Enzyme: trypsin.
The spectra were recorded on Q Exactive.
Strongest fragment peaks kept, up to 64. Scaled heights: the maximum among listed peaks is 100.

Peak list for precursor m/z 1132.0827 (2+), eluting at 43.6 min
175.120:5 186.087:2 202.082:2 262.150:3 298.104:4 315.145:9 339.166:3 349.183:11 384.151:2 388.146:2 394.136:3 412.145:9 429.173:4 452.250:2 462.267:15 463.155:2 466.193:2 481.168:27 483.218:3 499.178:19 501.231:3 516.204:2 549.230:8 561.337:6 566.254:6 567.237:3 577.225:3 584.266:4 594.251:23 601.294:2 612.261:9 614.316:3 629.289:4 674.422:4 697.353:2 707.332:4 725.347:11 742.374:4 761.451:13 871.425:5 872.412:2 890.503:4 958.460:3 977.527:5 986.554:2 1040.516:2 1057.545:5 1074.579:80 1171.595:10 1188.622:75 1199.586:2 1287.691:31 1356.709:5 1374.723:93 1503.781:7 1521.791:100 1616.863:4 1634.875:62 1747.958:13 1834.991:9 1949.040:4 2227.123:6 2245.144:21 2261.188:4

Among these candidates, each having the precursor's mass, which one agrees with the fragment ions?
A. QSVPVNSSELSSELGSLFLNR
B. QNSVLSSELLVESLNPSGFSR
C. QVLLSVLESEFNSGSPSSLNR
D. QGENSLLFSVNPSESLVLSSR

Option D, QGENSLLFSVNPSESLVLSSR.

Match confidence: 99%
Peak assignments: 175.120: y1, 186.087: b2, 202.082: internal NS, 262.150: y2, 298.104: b3-17, 349.183: y3, 388.146: internal GENS, 412.145: b4-17, 429.173: b4, 462.267: y4, 499.178: b5-17, 516.204: b5, 561.337: y5, 601.294: a6, 612.261: b6-17, 629.289: b6, 674.422: y6, 725.347: b7-17, 742.374: b7, 761.451: y7, 871.425: b8-18, 872.412: b8-17, 890.503: y8, 958.460: b9-18, 977.527: y9, 1074.579: y10, 1188.622: y11, 1287.691: y12, 1356.709: y13-18, 1374.723: y13, 1503.781: y14-18, 1521.791: y14, 1616.863: y15-18, 1634.875: y15, 1747.958: y16, 1834.991: y17, 1949.040: y18